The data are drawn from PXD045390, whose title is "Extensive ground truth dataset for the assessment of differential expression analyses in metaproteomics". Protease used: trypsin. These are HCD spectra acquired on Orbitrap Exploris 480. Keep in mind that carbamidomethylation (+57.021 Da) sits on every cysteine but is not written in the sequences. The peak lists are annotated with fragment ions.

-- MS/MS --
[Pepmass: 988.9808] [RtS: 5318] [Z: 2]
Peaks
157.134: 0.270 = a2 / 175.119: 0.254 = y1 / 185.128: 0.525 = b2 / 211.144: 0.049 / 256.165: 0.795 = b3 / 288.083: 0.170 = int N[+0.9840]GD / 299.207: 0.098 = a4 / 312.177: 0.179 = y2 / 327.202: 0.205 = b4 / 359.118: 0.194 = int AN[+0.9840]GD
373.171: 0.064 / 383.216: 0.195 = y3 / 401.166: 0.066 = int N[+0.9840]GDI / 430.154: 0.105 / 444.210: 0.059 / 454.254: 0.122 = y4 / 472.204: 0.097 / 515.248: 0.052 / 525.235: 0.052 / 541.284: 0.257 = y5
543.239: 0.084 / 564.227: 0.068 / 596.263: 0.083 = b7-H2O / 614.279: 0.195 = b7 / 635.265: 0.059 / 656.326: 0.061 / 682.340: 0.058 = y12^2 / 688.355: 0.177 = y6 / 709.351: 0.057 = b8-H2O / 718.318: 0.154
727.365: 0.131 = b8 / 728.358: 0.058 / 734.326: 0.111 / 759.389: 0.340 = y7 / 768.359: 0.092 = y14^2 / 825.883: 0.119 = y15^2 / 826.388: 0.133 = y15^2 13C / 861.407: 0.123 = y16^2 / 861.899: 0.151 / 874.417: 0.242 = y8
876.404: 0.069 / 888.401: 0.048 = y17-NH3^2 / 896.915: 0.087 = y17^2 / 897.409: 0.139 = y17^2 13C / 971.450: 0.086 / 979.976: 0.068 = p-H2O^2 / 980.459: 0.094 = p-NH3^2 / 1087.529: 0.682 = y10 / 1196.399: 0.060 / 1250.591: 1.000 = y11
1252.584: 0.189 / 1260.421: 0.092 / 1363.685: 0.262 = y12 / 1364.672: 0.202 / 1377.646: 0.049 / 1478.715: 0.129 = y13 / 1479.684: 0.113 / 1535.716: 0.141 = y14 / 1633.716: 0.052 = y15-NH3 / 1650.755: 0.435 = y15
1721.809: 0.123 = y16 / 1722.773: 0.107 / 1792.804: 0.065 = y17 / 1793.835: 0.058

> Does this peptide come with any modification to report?
Yes, record deamidation on N5.

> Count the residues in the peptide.
It contains 19 residues.

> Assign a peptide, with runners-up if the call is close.
ALAAN[+0.9840]GDIYVNDAFSAAHR, probability 99%

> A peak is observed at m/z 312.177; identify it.
The ion y2 gives the peak at m/z 312.177; it corresponds to the last 2 residues (HR), charge 1+.